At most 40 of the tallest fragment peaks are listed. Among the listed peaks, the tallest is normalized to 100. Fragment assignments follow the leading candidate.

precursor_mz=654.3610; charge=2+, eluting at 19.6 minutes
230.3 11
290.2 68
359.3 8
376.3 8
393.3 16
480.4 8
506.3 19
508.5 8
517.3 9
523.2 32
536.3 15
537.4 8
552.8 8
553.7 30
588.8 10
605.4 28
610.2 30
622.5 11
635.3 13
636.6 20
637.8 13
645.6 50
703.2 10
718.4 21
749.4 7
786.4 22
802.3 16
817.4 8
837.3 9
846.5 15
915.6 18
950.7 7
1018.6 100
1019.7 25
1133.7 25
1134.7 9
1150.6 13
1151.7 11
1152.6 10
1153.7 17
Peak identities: y2 = 290.2, y6 = 703.2, y7 = 802.3, y8 = 915.6, b1 = 393.3, b2 = 506.3, b3 = 605.4, b4 = 718.4, b5 = 846.5, b7 = 1018.6, b8 = 1133.7, precursor-H2O^2+ = 645.6, b7 iso1 = 1019.7, b8 iso1 = 1134.7
Sequence: [TMT6plex]-YLVIQGDDR
Match confidence: 99%
Close rivals: nothing close
PTMs: a TMT 6/10/11-plex tag on the N-terminus
Molecular formula: C55[13C]4H95N14[15N]O18
Precursor error: -0.7 ppm
Explained intensity: 55%
Cleavages seen: 7 of 8
Order taken from the database: G6-D7

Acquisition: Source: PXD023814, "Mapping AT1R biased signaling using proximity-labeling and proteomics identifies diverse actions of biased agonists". The sample was prepared from Homo sapiens. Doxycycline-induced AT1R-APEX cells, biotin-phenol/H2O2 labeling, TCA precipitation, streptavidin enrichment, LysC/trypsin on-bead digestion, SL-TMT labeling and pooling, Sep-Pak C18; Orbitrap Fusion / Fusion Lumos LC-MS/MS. Sample details: material: cells (streptavidin-enriched proximity-labeled proteins); genotype: doxycycline-inducible AT1R-APEX overexpression; extract: biotin-streptavidin enrichment; method: TMT multiplexed labeling, Orbitrap. Proteins were digested with trypsin. Fragmented by CID. Expect fragment mass errors of up to 0.5 m/z.